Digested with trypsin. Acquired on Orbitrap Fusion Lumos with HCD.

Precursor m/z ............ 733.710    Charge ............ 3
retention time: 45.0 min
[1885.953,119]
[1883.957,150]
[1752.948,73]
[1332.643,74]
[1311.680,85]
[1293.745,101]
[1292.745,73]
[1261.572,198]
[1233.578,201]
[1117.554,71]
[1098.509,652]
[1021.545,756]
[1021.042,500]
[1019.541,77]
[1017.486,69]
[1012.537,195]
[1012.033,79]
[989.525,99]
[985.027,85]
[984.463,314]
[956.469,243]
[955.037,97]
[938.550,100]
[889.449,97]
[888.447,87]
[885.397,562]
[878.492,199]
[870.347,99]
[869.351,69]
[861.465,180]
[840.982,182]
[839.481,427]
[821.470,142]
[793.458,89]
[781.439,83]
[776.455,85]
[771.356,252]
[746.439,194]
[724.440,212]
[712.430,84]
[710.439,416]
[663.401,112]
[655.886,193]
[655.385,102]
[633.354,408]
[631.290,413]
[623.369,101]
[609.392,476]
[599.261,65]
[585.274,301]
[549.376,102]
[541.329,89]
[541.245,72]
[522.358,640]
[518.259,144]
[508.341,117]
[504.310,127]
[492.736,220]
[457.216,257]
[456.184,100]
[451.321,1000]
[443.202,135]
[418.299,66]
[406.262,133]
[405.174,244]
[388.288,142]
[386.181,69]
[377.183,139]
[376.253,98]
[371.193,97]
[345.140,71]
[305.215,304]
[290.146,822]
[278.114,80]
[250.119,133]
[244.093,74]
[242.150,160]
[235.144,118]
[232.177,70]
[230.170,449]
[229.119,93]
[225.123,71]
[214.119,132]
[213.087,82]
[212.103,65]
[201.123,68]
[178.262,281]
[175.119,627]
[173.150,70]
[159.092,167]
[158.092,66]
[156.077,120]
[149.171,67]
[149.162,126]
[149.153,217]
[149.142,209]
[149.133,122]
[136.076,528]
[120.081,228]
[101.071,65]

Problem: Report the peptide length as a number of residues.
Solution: Residues: 16.

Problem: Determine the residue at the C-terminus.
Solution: That is lysine (K).

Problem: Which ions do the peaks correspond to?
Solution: 451.321 is y1; 522.358 is y2; 609.392 is y3; 710.439 is y4; 839.481 is y5; 938.550 is y6; 457.216 is b4; 585.274 is b5; 771.356 is b6; 386.181 is b6^2+; 885.397 is b7; 443.202 is b7^2+; 984.463 is b8; 492.736 is b8^2+; 1098.509 is b9; 1261.572 is b10; 631.290 is b10^2+; 821.470 is y5-H2O; 956.469 is y14-NH3^2+; 541.245 is b9-NH3^2+; 1233.578 is a10; 377.183 is int. VNY; 101.071 is Imm-Q; 136.076 is Imm-Y; 159.092 is Imm-W; 305.215 is tag ion

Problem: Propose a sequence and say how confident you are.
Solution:
1. NRADQWNVNYVETSAK(+304.21)	0.99

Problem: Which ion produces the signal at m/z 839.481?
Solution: m/z 839.481 = y5; the last 5 residues (ETSAK), charge 1+.

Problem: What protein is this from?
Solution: Ras-related protein Ral-A (Rala, P63321), residues 144 to 159.

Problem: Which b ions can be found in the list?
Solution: b4, b5, b6, b7, b8, b9 and b10.

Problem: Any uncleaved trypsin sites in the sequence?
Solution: 1; cleavage was missed after R2.